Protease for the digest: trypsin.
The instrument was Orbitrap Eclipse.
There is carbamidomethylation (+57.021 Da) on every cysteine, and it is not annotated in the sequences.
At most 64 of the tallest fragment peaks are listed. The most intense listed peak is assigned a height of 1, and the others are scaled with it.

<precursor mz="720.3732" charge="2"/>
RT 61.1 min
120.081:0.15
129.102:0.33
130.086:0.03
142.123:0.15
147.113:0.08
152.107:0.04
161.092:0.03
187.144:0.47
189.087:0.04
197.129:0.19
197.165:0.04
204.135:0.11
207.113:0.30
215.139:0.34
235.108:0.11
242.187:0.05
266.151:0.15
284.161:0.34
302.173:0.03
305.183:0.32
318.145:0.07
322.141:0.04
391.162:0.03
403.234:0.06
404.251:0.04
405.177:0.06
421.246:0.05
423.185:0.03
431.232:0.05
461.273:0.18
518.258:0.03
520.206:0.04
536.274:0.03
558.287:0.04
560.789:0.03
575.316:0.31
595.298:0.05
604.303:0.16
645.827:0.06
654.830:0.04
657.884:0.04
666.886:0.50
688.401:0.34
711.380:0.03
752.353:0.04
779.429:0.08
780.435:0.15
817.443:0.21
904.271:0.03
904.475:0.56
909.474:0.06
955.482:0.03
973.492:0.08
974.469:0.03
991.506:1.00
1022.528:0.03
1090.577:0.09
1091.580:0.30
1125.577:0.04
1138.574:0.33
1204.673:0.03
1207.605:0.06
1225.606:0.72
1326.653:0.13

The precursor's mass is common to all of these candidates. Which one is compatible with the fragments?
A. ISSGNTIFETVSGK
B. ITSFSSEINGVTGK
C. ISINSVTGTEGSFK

The answer is B.

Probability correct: 99%
What each peak is: y(1) 147.11, y(2) 204.14, y(3) 305.18, y(4) 404.25, y(5) 461.27, y(6) 575.32, y(7) 688.40, y(8) 817.44, y(9) 904.48, y(10) 991.51, y(11) 1138.57, y(12) 1225.61, y(13) 1326.65, b(2) 215.14, b(3) 302.17, b(5) 536.27, b(7) 752.35, y(1)-H2O 129.10, y(1)-NH3 130.09, y(6)-NH3 558.29, y(10)-H2O 973.49, y(11)-H2O++ 560.79, y(12)-H2O 1207.61, y(12)-H2O++ 604.30, y(13)-H2O++ 654.83, b(2)-H2O 197.13, b(3)-H2O 284.16, b(4)-H2O 431.23, b(5)-H2O 518.26, a(2) 187.14, internal TS-CO 161.09, internal TS 189.09, internal SF-CO 207.11, internal SF 235.11, internal SFS 322.14, internal TSFS 423.19, immonium F 120.08